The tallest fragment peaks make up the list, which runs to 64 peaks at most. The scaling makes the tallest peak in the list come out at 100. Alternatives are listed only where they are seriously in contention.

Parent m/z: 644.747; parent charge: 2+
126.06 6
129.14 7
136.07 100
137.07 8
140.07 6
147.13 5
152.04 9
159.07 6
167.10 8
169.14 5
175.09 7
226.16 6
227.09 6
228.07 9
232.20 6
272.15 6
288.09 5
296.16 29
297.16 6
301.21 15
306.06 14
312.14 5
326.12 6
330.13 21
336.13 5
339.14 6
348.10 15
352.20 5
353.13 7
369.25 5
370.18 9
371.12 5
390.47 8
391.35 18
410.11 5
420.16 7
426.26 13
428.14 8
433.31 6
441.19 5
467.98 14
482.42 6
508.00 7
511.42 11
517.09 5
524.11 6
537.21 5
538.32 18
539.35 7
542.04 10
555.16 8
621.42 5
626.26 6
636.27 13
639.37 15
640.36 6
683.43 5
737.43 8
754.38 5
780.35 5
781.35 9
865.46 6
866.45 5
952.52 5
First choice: SAS[Phospho]PETPAS[Phospho]PGK [high, 90%]; else S[Phospho]ASPETPAS[Phospho]PGK [very low, 5%]
Same sequence; the site is what is uncertain.
PTMs: phosphorylation on S3 and phosphorylation on S9 | Chemical formula: C47H79N13O25P2 | Bond coverage: 7 of 11 | Source protein: Pro-interleukin-16 (Il16, O54824) | Protein positions: 678-689 | Species: Mus musculus | Observed mass: 1287.479 Da
Fragment assignments, taking the likeliest candidate:
- 129.14: y1-H2O+
- 147.13: y1+
- 159.07: b2+
- 228.07: b3-H3PO4+
- 301.21: y3+
- 326.12: b3+
- 370.18: y4-H3PO4+
- 441.19: y5-H3PO4+
- 467.98: y4+
- 524.11: a5+
- 538.32: y6-H3PO4+
- 555.16: b6-H3PO4+
- 636.27: y6+
- 639.37: y7-H3PO4+
- 640.36: y7-H3PO4+ M+1
- 737.43: y7+
- 865.46: y9-H3PO4+

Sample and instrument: The sample was prepared from Mus musculus. MS/MS acquired on Orbitrap Fusion Lumos. Fragment m/z values are accurate only to about 0.5.